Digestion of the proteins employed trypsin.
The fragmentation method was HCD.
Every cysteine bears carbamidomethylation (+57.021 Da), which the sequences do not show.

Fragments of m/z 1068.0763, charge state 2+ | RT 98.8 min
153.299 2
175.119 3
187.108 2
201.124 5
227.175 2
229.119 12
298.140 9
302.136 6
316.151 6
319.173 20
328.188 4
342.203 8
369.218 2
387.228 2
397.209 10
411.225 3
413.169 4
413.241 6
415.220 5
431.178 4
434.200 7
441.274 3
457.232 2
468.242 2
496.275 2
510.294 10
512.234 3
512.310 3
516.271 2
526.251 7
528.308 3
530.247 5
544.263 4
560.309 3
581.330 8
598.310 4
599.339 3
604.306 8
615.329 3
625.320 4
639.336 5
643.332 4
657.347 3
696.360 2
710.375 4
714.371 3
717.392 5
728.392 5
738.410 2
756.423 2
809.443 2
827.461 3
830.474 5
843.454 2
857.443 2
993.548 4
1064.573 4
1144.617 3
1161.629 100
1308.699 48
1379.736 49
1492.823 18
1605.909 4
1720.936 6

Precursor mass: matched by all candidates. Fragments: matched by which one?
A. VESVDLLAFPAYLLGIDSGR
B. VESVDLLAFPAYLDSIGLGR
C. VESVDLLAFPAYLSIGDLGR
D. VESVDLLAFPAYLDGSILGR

Candidate A.

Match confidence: 0.99
Fragment matches: y1 175.119, y3 319.173, y4 434.200, y6 604.306, y7 717.392, y8 830.474, y9 993.548, y10 1064.573, y11 1161.629, y12 1308.699, y13 1379.736, y14 1492.823, y15 1605.909, y16 1720.936, b2 229.119, b3 316.151, b4 415.220, b5 530.247, b6 643.332, b7 756.423, b8 827.461, b3-H2O 298.140, b4-H2O 397.209, b5-H2O 512.234, b6-H2O 625.320, b7-H2O 738.410, b8-H2O 809.443, a2 201.124, a4 387.228, internal-SV 187.108, internal-LL 227.175, internal-SVD 302.136, internal-VDL 328.188, internal-DLL 342.203, internal-DLLA 413.241, internal-ESVD 431.178, internal-VDLL 441.274